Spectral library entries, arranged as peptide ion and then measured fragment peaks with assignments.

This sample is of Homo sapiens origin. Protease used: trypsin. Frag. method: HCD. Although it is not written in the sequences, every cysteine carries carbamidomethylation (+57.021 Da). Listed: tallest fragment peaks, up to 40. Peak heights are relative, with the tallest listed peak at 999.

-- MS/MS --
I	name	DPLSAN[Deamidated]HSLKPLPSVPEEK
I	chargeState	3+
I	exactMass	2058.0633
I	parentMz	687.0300
#|Mass|Int.|ion
1|101.072|442|
2|104.054|195|
3|110.072|503|Imm-H
4|120.082|999|
5|129.103|966|y1-H2O
6|130.087|300|y1-NH3
7|136.077|542|
8|147.114|522|y1
9|183.151|472|internal-PL-CO
10|185.094|656|a2
11|201.125|234|internal-LS
12|211.146|213|internal-PL
13|213.089|780|b2
14|234.146|344|
15|276.157|298|y2
16|279.138|518|
17|326.171|423|b3
18|333.159|221|
19|343.165|250|
20|393.209|254|y7++
21|413.207|203|b4
22|502.254|916|y4
23|562.323|245|y10++
24|593.275|195|
25|699.379|211|
26|730.914|298|y13++
27|733.349|244|
28|733.846|279|
29|785.410|971|y7
30|788.926|228|
31|789.412|211|
32|790.387|209|
33|823.939|230|y15++
34|846.447|203|
35|858.457|228|y16-H2O++
36|867.464|503|y16++
37|918.451|234|
38|924.007|301|y17++
39|995.546|655|y9
40|1146.565|224|
How sure: secure